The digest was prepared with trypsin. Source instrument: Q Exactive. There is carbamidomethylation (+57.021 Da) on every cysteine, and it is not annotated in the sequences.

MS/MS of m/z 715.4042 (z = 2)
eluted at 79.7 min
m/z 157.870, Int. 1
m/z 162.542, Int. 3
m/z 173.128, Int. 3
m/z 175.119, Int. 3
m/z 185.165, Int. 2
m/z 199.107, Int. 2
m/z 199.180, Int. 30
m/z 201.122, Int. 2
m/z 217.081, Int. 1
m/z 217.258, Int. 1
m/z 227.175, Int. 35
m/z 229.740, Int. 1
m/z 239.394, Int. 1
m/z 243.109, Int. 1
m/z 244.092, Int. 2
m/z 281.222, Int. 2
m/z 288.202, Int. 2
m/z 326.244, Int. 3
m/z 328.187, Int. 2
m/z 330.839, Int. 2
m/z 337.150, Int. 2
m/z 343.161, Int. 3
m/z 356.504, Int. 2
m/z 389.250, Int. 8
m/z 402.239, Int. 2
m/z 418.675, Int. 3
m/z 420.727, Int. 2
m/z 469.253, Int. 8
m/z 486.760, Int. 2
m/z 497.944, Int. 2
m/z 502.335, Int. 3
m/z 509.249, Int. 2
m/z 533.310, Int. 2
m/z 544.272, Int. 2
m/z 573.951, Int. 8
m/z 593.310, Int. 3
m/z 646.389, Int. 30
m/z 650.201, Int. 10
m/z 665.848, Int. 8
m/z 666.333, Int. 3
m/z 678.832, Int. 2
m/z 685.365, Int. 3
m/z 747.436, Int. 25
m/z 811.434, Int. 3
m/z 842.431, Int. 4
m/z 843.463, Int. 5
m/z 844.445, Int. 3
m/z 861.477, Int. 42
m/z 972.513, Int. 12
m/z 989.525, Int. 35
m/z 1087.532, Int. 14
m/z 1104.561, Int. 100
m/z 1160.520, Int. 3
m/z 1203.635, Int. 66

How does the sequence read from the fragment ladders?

The precursor ion at m/z 715.4042 carries charge 2+, so its neutral mass is 1428.794 Da.

y ions: C-terminus first, starting mass water plus a proton (19.018):
y1 175.119: +156.101 = R
y2 288.202: +113.083 = L/I
y3 389.250: +101.048 = T
y4 502.335: +113.085 = L/I
y6 646.389: +144.054 = a gap (could be G + S, in either order)
y7 747.436: +101.047 = T
y8 861.477: +114.041 = N
y10 1104.561: +243.084 = a gap (could be D + Q, or E + N, or G + W, in either order)
y11 1203.635: +99.074 = V
Subtracting the last y ion from MH+: 226.17 = possibly L/I + L/I

The b-ion series, read from the N-terminus, with a start of 1.007 (one proton):
b2 227.175: +226.168 = possibly L/I + L/I
b3 326.244: +99.069 = V

Sequence with mass gaps: <gap 226.168>V<gap 243.084>NT<gap 144.054>LTLR. Leu and Ile weigh the same, so both are written L.

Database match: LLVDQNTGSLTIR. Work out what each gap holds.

Gap 226.168 -> LL (226.168)
Gap 243.084 -> DQ (243.086)
Gap 144.054 -> GS (144.053)
The whole peptide comes to 1428.794 Da, against 1428.794 measured.

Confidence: 0.99
Peaks accounted for:
| m/z | ion |
|---|---|
| 173.13 | SL-28 internal |
| 175.12 | y1 |
| 199.18 | a2 |
| 201.12 | SL internal |
| 227.18 | b2 |
| 243.11 | QN internal |
| 244.09 | DQ internal |
| 288.20 | y2 |
| 326.24 | b3 |
| 328.19 | LVD internal |
| 343.16 | VDQ internal |
| 389.25 | y3 |
| 486.76 | y9-17^2 |
| 502.34 | y4 |
| 544.27 | y10-17^2 |
| 593.31 | y11-18^2 |
| 646.39 | y6 |
| 747.44 | y7 |
| 843.46 | y8-18 |
| 844.45 | y8-17 |
| 861.48 | y8 |
| 972.51 | y9-17 |
| 1087.53 | y10-17 |
| 1104.56 | y10 |
| 1203.64 | y11 |